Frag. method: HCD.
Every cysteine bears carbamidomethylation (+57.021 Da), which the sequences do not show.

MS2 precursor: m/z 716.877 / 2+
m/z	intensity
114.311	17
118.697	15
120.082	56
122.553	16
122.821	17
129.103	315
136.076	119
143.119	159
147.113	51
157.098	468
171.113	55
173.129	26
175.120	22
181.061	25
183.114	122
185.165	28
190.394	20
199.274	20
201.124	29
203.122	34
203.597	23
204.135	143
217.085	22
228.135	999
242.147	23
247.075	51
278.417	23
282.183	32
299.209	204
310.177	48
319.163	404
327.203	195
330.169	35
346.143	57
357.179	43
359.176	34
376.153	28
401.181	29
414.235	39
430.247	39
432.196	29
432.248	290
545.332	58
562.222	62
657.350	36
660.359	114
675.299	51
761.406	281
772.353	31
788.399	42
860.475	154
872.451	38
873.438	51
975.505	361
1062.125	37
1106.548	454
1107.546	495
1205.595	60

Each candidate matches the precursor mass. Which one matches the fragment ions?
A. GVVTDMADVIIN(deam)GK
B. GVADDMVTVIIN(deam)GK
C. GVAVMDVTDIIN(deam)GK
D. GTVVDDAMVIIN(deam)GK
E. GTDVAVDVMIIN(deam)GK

The answer is C, GVAVMDVTDIIN(deam)GK. For the b and y ions, the match counts are 6 for A, 8 for B, 13 for C, 5 for D and 5 for E.

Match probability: 0.99
Matched peaks: 129.10 is a2, 143.12 is int(VA-CO), 147.11 is y1, 157.10 is b2, 171.11 is int(VA), 173.13 is int(VT-CO), 183.11 is int(VT-H2O), 201.12 is int(VT), 204.14 is y2, 217.09 is int(TD), 228.14 is b3, 247.08 is int(MD), 299.21 is a4, 319.16 is y3, 327.20 is b4, 330.17 is int(TDI), 346.14 is int(VMD), 414.24 is y4-H2O, 432.25 is y4, 545.33 is y5, 660.36 is y6, 761.41 is y7, 860.48 is y8, 975.51 is y9, 1106.55 is y10, 1107.55 is y10 M+1